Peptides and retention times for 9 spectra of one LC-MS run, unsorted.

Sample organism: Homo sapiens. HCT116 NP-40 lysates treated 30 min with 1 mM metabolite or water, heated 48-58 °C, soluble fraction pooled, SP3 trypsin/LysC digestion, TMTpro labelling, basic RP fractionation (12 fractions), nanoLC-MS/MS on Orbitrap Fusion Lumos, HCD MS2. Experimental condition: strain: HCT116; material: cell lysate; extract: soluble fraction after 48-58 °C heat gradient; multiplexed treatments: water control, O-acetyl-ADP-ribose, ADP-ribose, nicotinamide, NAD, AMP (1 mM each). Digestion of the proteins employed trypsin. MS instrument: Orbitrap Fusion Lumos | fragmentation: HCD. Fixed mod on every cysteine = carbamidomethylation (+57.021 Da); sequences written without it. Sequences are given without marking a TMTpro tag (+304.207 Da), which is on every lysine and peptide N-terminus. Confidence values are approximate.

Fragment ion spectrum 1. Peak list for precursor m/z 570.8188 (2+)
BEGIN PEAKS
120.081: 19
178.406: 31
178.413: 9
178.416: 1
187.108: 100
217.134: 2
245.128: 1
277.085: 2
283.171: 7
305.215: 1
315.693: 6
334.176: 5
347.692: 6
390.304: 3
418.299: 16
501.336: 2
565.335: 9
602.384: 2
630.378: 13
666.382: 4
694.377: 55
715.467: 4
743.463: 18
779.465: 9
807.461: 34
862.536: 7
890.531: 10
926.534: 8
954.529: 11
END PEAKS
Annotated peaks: 120.081 -> Imm-F; 187.108 -> y2; 217.134 -> int(FP-CO); 245.128 -> int(FP); 277.085 -> int(M[+15.9949]E); 305.215 -> cleaved tag; 334.176 -> y3; 390.304 -> a1; 418.299 -> b1; 501.336 -> b2-CH4SO; 565.335 -> b2; 630.378 -> b3-CH4SO; 666.382 -> a3; 694.377 -> b3; 743.463 -> b4-CH4SO; 779.465 -> a4; 807.461 -> b4; 890.531 -> b5-CH4SO; 926.534 -> a5; 954.529 -> b5
Top hit: LM[+15.9949]ELFPA (0.99)
Elution time: 81.2 minutes

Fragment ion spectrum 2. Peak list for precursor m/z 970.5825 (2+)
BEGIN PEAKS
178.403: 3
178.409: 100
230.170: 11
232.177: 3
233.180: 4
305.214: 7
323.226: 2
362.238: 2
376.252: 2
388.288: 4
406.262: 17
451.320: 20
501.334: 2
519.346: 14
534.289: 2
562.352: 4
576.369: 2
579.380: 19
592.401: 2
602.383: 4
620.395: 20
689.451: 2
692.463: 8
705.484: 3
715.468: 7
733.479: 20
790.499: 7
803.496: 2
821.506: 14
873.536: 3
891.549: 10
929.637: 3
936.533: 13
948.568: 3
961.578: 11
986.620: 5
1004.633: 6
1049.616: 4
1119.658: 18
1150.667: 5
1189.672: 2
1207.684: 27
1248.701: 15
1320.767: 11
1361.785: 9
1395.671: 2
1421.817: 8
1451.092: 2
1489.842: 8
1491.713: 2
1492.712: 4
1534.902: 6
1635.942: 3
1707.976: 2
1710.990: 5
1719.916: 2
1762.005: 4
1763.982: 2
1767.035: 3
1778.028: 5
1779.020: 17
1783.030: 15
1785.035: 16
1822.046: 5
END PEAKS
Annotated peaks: 305.214 -> cleaved tag; 406.262 -> b1; 451.320 -> y1; 501.334 -> b2-H2O; 519.346 -> b2; 562.352 -> y2-NH3; 579.380 -> y2; 592.401 -> a3; 602.383 -> b3-H2O; 620.395 -> b3; 692.463 -> y3; 705.484 -> a4; 715.468 -> b4-H2O; 733.479 -> b4; 790.499 -> b5; 803.496 -> y4-H2O; 821.506 -> y4; 873.536 -> b6-H2O; 891.549 -> b6; 936.533 -> y5; 961.578 -> parent-H2O(2+); 986.620 -> b7-H2O; 1004.633 -> b7; 1049.616 -> y6; 1119.658 -> b8; 1150.667 -> y7; 1189.672 -> y8-H2O; 1207.684 -> y8; 1248.701 -> b9; 1320.767 -> y9; 1361.785 -> b10; 1421.817 -> y10; 1489.842 -> b11; 1534.902 -> y11
Top hit: TLTIGTIDEIQK (0.99)
Elution time: 67.0 minutes

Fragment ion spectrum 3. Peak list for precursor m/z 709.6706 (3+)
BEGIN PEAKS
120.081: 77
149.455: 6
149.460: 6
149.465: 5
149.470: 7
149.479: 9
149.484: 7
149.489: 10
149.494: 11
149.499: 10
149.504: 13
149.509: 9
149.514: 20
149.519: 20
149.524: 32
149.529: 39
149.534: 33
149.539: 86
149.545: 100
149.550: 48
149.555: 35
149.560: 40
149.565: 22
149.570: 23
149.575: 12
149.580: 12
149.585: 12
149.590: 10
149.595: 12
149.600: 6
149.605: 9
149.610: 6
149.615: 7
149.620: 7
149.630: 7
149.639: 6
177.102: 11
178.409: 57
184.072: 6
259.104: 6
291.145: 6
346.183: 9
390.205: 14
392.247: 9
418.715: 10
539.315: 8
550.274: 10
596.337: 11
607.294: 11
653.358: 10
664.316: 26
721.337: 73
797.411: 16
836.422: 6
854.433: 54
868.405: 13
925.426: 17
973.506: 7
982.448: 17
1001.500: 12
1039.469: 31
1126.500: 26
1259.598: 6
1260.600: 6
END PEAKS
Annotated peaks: 120.081 -> Imm-F; 259.104 -> int(GGGS); 346.183 -> y4; 392.247 -> b1; 539.315 -> b2; 550.274 -> y6; 596.337 -> b3; 607.294 -> y7; 653.358 -> b4; 664.316 -> y8; 721.337 -> y9; 797.411 -> b6; 836.422 -> b7-H2O; 854.433 -> b7; 868.405 -> y10; 925.426 -> y11; 973.506 -> a8; 982.448 -> y12; 1001.500 -> b8; 1039.469 -> y13; 1126.500 -> y14; 1259.598 -> b12; 1260.600 -> b12 13C
Top hit: SFGGGSGFSGGGFGGGGFGGGR (0.99)
Elution time: 45.4 minutes

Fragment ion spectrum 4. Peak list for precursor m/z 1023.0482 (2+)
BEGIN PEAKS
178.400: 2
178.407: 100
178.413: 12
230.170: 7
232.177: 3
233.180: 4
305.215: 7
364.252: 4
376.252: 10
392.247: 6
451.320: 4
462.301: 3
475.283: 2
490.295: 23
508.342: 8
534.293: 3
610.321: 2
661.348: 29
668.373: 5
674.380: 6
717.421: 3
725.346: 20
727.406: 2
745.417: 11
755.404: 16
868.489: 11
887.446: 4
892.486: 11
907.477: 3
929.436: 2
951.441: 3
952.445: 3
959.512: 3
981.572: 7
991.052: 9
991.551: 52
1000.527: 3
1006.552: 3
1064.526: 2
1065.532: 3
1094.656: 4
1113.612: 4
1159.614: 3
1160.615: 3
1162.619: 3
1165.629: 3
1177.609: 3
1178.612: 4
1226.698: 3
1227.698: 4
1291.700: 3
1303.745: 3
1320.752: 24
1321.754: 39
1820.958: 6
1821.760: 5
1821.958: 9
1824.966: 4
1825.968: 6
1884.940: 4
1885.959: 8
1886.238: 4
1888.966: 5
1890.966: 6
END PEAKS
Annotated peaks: 305.215 -> cleaved tag; 364.252 -> a1; 392.247 -> b1; 451.320 -> y1; 475.283 -> b2-CH4SO; 508.342 -> y2; 610.321 -> b3; 661.348 -> b4-CH4SO; 668.373 -> y3; 725.346 -> b4; 755.404 -> y4; 868.489 -> y5; 887.446 -> b6-CH4SO; 951.441 -> b6; 952.445 -> b6 13C; 981.572 -> y6; 991.052 -> parent-CH4SO(2+); 1000.527 -> b7-CH4SO; 1064.526 -> b7; 1065.532 -> b7 13C; 1094.656 -> y7; 1113.612 -> b8-CH4SO; 1177.609 -> b8; 1178.612 -> b8 13C; 1226.698 -> b9-CH4SO; 1227.698 -> b9-CH4SO 13C; 1320.752 -> y9
Top hit: SM[+15.9949]ADPELLLSCGK (0.99)
Elution time: 53.0 minutes

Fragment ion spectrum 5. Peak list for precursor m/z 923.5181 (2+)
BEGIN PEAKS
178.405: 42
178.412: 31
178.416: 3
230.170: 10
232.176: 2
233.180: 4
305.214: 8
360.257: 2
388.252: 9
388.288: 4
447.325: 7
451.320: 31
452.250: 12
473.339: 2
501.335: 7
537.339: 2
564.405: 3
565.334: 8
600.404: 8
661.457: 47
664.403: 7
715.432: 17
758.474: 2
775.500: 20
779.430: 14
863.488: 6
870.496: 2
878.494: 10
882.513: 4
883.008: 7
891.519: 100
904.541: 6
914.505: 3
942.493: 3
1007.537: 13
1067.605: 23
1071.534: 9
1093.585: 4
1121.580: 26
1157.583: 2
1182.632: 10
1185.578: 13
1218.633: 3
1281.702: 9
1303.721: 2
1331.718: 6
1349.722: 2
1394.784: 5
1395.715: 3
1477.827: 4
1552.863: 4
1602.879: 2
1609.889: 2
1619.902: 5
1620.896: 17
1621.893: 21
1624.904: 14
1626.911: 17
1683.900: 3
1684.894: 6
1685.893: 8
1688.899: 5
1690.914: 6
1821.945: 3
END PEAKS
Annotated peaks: 305.214 -> cleaved tag; 451.320 -> y1; 452.250 -> b1; 501.335 -> b2-CH4SO; 537.339 -> a2; 564.405 -> y2; 565.334 -> b2; 600.404 -> b3-CH4SO; 661.457 -> y3; 664.403 -> b3; 715.432 -> b4-CH4SO; 758.474 -> y4-NH3; 775.500 -> y4; 779.430 -> b4; 878.494 -> b5-CH4SO; 891.519 -> parent-CH4SO(2+); 904.541 -> y5; 914.505 -> parent-H2O(2+); 942.493 -> b5; 1007.537 -> b6-CH4SO; 1067.605 -> y6; 1071.534 -> b6; 1121.580 -> b7-CH4SO; 1157.583 -> a7; 1182.632 -> y7; 1185.578 -> b7; 1218.633 -> b8-CH4SO; 1281.702 -> y8; 1331.718 -> b9-CH4SO; 1394.784 -> y9; 1395.715 -> b9
Top hit: M[+15.9949]IVDYENPLK (0.99)
Elution time: 50.8 minutes

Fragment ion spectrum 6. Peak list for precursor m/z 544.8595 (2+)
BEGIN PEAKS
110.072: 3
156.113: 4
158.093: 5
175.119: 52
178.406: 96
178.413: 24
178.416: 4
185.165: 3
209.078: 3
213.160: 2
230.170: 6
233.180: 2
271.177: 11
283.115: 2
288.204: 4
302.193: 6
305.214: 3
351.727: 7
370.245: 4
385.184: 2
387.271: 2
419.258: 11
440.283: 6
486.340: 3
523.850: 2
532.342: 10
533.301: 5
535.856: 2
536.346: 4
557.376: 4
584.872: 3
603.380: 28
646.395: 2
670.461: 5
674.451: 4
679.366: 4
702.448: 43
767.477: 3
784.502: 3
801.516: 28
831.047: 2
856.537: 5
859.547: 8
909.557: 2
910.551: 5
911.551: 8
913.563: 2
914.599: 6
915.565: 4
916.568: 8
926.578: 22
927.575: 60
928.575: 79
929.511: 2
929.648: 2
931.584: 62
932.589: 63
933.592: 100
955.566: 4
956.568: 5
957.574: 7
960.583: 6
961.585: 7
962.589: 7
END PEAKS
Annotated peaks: 158.093 -> y1-NH3; 175.119 -> y1; 271.177 -> y2-NH3; 288.204 -> y2; 305.214 -> cleaved tag; 370.245 -> y3-NH3; 387.271 -> y3; 419.258 -> b1; 486.340 -> y4; 532.342 -> b2; 535.856 -> parent-H2O(2+); 536.346 -> parent-NH3(2+); 557.376 -> y5; 603.380 -> b3; 670.461 -> y6; 674.451 -> a4; 702.448 -> b4; 801.516 -> b5; 914.599 -> b6
Top hit: NLAVVLR (0.99)
Elution time: 41.7 minutes

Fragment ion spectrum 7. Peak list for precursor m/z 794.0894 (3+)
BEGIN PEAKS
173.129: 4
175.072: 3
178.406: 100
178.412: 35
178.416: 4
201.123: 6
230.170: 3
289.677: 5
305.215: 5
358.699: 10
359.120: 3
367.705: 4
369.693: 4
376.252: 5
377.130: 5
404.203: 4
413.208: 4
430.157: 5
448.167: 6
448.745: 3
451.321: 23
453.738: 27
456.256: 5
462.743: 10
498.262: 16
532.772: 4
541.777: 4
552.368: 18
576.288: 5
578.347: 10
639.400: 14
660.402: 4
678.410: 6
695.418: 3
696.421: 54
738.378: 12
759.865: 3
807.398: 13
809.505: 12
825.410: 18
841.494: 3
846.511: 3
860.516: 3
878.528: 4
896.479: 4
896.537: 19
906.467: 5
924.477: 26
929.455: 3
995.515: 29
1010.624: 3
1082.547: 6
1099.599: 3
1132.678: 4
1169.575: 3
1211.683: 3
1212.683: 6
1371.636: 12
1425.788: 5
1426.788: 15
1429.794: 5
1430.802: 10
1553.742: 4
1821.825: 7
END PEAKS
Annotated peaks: 173.129 -> int(IS-CO); 175.072 -> int(SS); 201.123 -> int(IS); 305.215 -> cleaved tag; 377.130 -> int(SSSD); 451.321 -> y1; 552.368 -> y2; 578.347 -> b3; 639.400 -> y3; 678.410 -> y4-H2O; 696.421 -> y4; 738.378 -> b4; 807.398 -> b5-H2O; 809.505 -> y5; 825.410 -> b5; 878.528 -> y6-H2O; 896.479 -> a6; 896.537 -> y6; 906.467 -> b6-H2O; 924.477 -> b6; 995.515 -> b7; 1082.547 -> b8; 1169.575 -> b9; 1211.683 -> y9; 1371.636 -> b11; 1553.742 -> b13-H2O
Top hit: SSVCSVASSSDISLGSTK (0.99)
Elution time: 39.7 minutes

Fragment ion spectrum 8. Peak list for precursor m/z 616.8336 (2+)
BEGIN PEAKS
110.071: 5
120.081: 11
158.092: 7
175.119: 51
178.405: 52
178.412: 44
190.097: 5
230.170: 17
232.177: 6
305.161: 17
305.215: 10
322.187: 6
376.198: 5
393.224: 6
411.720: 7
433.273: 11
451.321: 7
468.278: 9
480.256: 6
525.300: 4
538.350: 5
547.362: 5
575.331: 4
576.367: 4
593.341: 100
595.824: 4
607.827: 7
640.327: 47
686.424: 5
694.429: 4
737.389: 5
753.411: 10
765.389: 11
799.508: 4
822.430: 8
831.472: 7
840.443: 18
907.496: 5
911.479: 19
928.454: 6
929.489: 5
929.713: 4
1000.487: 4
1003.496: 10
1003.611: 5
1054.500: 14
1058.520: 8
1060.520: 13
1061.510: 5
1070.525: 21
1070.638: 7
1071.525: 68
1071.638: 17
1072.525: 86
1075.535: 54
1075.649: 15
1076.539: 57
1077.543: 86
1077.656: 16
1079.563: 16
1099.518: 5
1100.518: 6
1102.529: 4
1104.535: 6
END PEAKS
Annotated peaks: 120.081 -> Imm-F; 158.092 -> y1-NH3; 175.119 -> y1; 305.161 -> y2-NH3; 305.215 -> cleaved tag; 322.187 -> y2; 376.198 -> y3-NH3; 393.224 -> y3; 468.278 -> b1; 480.256 -> y4; 525.300 -> b2; 575.331 -> y5-H2O; 593.341 -> y5; 607.827 -> parent-H2O(2+); 640.327 -> b3; 753.411 -> b4; 765.389 -> y7; 822.430 -> b5-H2O; 840.443 -> b5; 911.479 -> b6
Top hit: YGDISAFR (0.99)
Elution time: 27.6 minutes

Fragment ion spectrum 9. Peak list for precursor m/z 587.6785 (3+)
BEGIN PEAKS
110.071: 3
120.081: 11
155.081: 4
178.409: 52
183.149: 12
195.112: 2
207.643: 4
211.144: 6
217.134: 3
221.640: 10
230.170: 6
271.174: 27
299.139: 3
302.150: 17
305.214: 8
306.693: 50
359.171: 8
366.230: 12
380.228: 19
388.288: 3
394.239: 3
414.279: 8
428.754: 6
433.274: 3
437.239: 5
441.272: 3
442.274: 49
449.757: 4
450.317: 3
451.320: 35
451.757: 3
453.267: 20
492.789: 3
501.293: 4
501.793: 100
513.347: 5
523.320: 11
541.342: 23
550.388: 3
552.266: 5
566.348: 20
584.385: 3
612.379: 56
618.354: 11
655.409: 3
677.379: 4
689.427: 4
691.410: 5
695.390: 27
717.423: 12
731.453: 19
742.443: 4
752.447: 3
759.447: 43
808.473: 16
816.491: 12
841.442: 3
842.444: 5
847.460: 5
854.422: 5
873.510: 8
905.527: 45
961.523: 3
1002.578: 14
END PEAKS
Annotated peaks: 110.071 -> Imm-H; 120.081 -> Imm-F; 183.149 -> int(PL-CO); 195.112 -> int(PP); 211.144 -> int(PL); 221.640 -> b1(2+); 271.174 -> b2(2+); 305.214 -> cleaved tag; 306.693 -> b3(2+); 380.228 -> b4(2+); 414.279 -> a1; 428.754 -> b5(2+); 437.239 -> int(PPLE); 442.274 -> b1; 451.320 -> y1; 453.267 -> y5(2+); 492.789 -> y6-H2O(2+); 501.793 -> y6(2+); 513.347 -> a2; 541.342 -> b2; 552.266 -> int(PPLED); 566.348 -> y2; 584.385 -> a3; 612.379 -> b3; 677.379 -> y3-H2O; 695.390 -> y3; 731.453 -> a4; 759.447 -> b4; 808.473 -> y4; 905.527 -> y5; 1002.578 -> y6
Top hit: HVAFPPLEDK (0.99)
Elution time: 46.6 minutes